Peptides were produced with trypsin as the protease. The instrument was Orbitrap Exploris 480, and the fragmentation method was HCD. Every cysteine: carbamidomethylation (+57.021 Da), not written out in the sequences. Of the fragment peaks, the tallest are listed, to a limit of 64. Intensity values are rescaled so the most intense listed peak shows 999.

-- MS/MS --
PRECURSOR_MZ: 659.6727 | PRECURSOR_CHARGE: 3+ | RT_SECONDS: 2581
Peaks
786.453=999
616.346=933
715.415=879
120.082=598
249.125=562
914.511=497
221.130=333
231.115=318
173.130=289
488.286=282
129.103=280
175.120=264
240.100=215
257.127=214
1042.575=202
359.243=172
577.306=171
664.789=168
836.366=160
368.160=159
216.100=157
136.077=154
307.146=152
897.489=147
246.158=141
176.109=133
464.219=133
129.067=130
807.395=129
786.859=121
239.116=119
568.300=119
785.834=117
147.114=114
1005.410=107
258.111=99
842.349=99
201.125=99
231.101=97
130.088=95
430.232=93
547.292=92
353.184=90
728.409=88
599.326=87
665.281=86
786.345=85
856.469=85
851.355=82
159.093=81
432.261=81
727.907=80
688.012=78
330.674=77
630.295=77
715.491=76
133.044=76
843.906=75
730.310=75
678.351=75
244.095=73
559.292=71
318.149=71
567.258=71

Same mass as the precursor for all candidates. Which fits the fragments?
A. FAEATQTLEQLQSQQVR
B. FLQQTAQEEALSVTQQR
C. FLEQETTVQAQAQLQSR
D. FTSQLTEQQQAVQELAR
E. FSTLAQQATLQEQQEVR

D - FTSQLTEQQQAVQELAR.

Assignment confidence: 99%
Assigned peaks:
- 120.082: immonium F
- 175.120: y1
- 216.100: SQ internal
- 221.130: a2
- 231.101: TE internal
- 231.115: b2-H2O
- 240.100: EQ-H2O internal
- 246.158: y2
- 249.125: b2
- 257.127: QQ internal
- 258.111: EQ internal
- 318.149: b3-H2O
- 359.243: y3
- 430.232: TSQL internal
- 464.219: b4
- 488.286: y4
- 559.292: b5-H2O
- 577.306: b5
- 616.346: y5
- 678.351: b6
- 715.415: y6
- 786.453: y7
- 807.395: b7
- 897.489: y8-NH3
- 914.511: y8
- 1042.575: y9